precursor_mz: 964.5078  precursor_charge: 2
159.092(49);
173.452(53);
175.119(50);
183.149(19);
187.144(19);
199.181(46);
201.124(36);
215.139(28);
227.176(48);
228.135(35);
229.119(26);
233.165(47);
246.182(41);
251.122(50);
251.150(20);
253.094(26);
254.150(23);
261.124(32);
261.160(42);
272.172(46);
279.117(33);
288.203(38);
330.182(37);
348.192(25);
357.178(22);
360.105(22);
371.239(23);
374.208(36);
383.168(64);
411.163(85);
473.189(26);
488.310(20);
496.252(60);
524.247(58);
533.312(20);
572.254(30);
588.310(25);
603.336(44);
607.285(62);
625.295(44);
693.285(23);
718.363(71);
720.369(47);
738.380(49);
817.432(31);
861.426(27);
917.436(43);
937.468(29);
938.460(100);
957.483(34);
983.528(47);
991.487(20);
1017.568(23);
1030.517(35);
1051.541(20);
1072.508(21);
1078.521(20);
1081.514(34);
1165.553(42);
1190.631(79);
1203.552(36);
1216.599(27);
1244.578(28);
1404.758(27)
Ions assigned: 246.18 is y2+ +VK, 488.31 is y4+ +EL, 603.34 is y5+ +D, 718.36 is y6+ +N[+0.9840], 817.43 is y7+ +V, 1190.63 is y10+ +PYI, 1404.76 is y12+ +TL, 411.16 is b4+, 524.25 is b5+ +I, 625.30 is b6+ +T, 738.38 is b7+ +L, 607.29 is b6-H2O+, 720.37 is b7-H2O+, 383.17 is a4+, 496.25 is a5+, 360.11 is internal-N[+0.9840]DE, 374.21 is internal-LPY, 473.19 is internal-N[+0.9840]DEL
Assignment: GTDHITLPYIVN[+0.9840]DELVK, 0.99
Modifications: deamidation on N12
Molecular formula: C87H138N20O29
Precursor error: +3.7 ppm
Intensity explained: 36%
Cleavages seen: 9 of 16
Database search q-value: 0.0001
Source protein: Urocanate hydratase (hutU, D5RDU2)
Protein's organism: Fusobacterium nucleatum
Observed mass: 1927.001 Da
Residues whose order the peaks leave open: G1-H4, P8-I10, E14-L15, V16-K17

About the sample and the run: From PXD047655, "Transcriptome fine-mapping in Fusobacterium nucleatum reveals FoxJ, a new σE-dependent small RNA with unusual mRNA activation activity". Sample origin: Fusobacterium nucleatum subsp. nucleatum ATCC 23726. Sample details: strain: ATCC 23726; material: cells; genome: NZ_CP028109.1. Enzyme used for proteolysis: trypsin. Acquisition details: instrument Orbitrap Fusion, fragmentation HCD.